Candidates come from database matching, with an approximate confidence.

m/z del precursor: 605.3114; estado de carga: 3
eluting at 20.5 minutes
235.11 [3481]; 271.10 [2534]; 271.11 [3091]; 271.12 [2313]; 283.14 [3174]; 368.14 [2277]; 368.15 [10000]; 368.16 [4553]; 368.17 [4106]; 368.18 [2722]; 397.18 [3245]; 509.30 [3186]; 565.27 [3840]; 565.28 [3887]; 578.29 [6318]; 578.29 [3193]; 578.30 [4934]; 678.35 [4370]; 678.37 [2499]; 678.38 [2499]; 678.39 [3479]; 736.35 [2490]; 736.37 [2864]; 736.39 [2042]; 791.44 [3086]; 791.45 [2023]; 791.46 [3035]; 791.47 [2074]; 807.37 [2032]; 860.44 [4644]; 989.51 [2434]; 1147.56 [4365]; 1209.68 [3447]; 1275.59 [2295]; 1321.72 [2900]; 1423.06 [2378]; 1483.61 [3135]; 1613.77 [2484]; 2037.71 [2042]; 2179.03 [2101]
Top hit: NPANPAILSEASAPIPHD (90%)
Chemical formula: C79H124N22O27
Calculated monoisotopic mass: 1812.9006 Da
Mass error: +6.5 ppm
Explained intensity: 33%
Backbone bonds with an ion: 9 of 17
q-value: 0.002
From protein: Syntenin-1 (SDCBP, O00560)
Taxon: Homo sapiens
Observed mass: 1812.912 Da
Residues whose order the peaks leave open: N1-A3, P5-A6, S9-A11, S12-A13, P14-I15, H17-D18
Fragment assignments:
ion	m/z
y2+	271.10
b3+	283.14
y3+	368.15
b4+	397.18
b6+	565.27
y5+	578.29
b7+	678.35
y7+	736.37
b8+	791.44
b10-H2O+	989.51
b12-H2O+	1147.56

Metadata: The material is from Homo sapiens. Recorded for this sample: run type: fraction series; strain: IHW09004; material: HLA-homozygous B lymphoblastoid cells; medium: RPMI with 15% fetal bovine serum and sodium pyruvate; extract: HLA-DQ-bound peptides (SPVL3 antibody affinity eluate); fraction: RP-HPLC fraction 21. Undigested sample; no protease applied. Spectrometer: TripleTOF 5600.